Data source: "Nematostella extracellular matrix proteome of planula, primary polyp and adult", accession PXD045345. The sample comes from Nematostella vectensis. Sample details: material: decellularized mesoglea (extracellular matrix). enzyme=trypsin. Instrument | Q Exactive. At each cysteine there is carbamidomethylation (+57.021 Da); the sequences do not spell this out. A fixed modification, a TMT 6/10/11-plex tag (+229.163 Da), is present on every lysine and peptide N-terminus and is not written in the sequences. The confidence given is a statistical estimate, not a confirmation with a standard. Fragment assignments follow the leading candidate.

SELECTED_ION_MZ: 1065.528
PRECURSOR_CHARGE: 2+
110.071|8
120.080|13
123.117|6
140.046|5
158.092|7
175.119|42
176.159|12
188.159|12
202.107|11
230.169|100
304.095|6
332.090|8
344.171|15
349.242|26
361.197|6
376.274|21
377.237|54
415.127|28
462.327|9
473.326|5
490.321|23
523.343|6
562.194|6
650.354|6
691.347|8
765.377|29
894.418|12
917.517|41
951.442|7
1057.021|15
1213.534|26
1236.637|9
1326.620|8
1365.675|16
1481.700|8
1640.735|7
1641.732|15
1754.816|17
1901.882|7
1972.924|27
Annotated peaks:
intact tag 230.169
b1 377.237
y1 175.119
y8 917.517
b4 765.377
a1 349.242
b8 1213.534
b2 490.321
y12 1365.675
p-NH3 2+ 1057.021
y2-NH3 344.171
imm F 120.080
b5 894.418
y11 1236.637
a2 462.327
b9 1326.620
y6 691.347
b6 951.442
y1-NH3 158.092
y14 1640.735
b3 650.354
y2 361.197
Top hit: FICDEGFDLLGSSVWR
Confidence in the match: near certain, 99%
Modified residues: only the fixed ones | Chemical formula: C94[13C]4H145N22[15N]O28S | Calculated mass: 2129.0455 Da | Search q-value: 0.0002 | Species: Nematostella vectensis